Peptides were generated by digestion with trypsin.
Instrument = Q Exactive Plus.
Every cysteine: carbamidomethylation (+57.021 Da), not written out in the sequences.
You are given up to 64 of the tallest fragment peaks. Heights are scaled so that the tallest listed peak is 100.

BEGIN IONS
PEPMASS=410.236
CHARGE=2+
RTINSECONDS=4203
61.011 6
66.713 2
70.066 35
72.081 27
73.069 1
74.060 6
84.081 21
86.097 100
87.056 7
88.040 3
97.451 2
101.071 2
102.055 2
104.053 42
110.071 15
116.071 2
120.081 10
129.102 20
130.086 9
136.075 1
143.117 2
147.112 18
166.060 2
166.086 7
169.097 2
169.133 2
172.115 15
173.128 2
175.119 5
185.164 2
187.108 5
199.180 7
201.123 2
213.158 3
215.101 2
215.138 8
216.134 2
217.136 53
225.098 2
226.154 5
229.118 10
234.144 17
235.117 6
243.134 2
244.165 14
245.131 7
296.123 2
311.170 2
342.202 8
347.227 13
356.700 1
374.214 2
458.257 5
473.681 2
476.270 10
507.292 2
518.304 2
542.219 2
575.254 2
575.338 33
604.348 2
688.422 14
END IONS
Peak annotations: {"immonium V": 72.081, "immonium K-NH3": 84.081, "immonium L/I": 86.097, "immonium E": 102.055, "immonium M": 104.053, "y1-H2O": 129.102, "y1-NH3": 130.086, "y1": 147.112, "internal LS-CO": 173.128, "internal IV-CO": 185.164, "internal LS": 201.123, "internal IV": 213.158, "internal EL-CO": 215.138, "y2-H2O": 216.134, "a2": 217.136, "internal VE": 229.118, "y2": 234.144, "internal EL": 243.134, "b2": 245.131, "internal IVE": 342.202, "y3": 347.227, "y4-H2O": 458.257, "y4": 476.270, "y5": 575.338, "y6": 688.422}
Candidate peptides:
* MIVELSK	low, 50%
* MLVELSK	low, 50%
These differ only by I and L, which have the same mass.
Neutral mass: 818.457 Da